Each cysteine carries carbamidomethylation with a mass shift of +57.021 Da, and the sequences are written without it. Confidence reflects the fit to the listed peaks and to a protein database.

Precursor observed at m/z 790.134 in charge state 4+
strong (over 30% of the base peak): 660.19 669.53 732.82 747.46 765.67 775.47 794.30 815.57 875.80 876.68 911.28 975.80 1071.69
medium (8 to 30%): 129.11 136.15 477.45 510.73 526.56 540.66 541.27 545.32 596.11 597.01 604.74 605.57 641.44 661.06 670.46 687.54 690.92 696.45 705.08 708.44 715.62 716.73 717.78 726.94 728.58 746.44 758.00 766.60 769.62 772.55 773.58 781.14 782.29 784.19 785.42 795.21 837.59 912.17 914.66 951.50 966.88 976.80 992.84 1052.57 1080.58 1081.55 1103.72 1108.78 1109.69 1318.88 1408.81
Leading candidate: RPYQYENEQEAYGPNPLGHVSSPQQIR
Confidence: very high, 99%
Mods: none; Theoretical neutral mass: 3156.5013 Da; Explained intensity: 53%; Bonds covered: 17 of 26; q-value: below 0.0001; Source protein: Transmembrane protein (TGME49_297270, S8GU77); Location: 465-491; Precursor neutral mass: 3156.507 Da; Order not fixed by the main ion series: R1-Q4, P14-N15, P16-L17, P23-R27
Fragment ions: 129.11: a1, 136.15: imm(Y), 510.73: y14+++, 526.56: y9++, 545.32: b4, 641.44: y5, 660.19: y12++, 669.53: b10++, 705.08: b11++, 708.44: b5, 728.58: y6, 765.67: y14++, 794.30: y15++, 815.57: y7, 837.59: b6, 875.80: y16++, 911.28: y17++, 914.66: y8, 951.50: b7, 975.80: y18++, 1052.57: a8, 1080.58: b8, 1081.55: b8 13C, 1108.78: y10, 1109.69: y10 13C, 1318.88: y12, 1408.81: b11

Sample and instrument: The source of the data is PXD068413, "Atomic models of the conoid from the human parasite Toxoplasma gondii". Sample organism: Toxoplasma gondii. Enzyme used for proteolysis: trypsin. Instrument | Orbitrap Eclipse. Fragment masses are of low resolution, good to about 0.5 m/z.